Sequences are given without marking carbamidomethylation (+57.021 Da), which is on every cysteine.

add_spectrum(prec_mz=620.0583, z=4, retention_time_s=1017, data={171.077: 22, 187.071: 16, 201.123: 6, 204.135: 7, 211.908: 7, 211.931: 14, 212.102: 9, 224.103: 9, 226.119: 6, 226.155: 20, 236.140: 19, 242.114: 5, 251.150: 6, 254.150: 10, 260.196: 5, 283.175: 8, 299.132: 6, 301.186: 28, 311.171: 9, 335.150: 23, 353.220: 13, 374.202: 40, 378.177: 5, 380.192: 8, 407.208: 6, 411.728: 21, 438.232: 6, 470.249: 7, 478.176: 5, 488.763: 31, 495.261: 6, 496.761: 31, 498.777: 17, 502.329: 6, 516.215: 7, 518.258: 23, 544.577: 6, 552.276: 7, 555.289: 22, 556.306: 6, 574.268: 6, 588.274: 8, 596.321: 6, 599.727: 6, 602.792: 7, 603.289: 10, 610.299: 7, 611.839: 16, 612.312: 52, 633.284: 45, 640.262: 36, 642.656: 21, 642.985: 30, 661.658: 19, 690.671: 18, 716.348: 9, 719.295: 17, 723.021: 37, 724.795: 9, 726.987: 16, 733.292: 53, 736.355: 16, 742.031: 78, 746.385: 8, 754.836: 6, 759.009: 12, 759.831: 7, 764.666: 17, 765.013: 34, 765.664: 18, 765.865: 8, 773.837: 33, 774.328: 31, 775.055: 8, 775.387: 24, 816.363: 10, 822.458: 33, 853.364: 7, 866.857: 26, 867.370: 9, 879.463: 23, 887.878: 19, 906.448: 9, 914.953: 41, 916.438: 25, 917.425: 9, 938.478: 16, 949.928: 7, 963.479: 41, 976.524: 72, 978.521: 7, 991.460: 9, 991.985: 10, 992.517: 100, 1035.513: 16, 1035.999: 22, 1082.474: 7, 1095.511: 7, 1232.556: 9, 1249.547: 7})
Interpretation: GPVGPSGPPGKDGTSGHP(ox)GPIGPP(ox)GP(ox)R (confidence 0.25); or GPVGPSGPPGKDGTSGHP(ox)GPIGP(ox)P(ox)GPR (confidence 0.25); or GPVGPSGPP(ox)GKDGTSGHPGPIGP(ox)P(ox)GPR (confidence 0.10); or GPVGPSGPP(ox)GKDGTSGHPGPIGPP(ox)GP(ox)R (confidence 0.10)
Precursor neutral mass: 2476.204 Da
Assigned peaks, taking the likeliest candidate: y5 555.289; y6 612.312; y8 822.458; y8 2+ 411.728; y9 879.463; y10 992.517; y10 2+ 496.761; y15 2+ 716.348; y19 2+ 914.953; y19 3+ 610.299; y20 2+ 963.479; y20 3+ 642.656; y21 2+ 991.985; y21 3+ 661.658; y22 2+ 1035.513; y22 3+ 690.671; y23 3+ 723.021; y24 3+ 742.031; y25 3+ 775.055; b3 254.150; b4 311.171; b6 495.261; b7 552.276; b9 746.385; b14 2+ 602.792; y19-NH3 2+ 906.448; b3-H2O 236.140; a3 226.155; a4 283.175; int. GPS-H2O 224.103; int. GPS 242.114; int. PVGPS 438.232; b14 2+ isotope 603.289; y20 3+ isotope 642.985

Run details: Sample organism: Homo sapiens. Conditions of this sample: material: aortic valve leaflet; extract: 4 M guanidine hydrochloride extract (core matrisome), deglycosylated. The peptides come from proteins digested with trypsin. Acquisition: HCD on Q Exactive HF.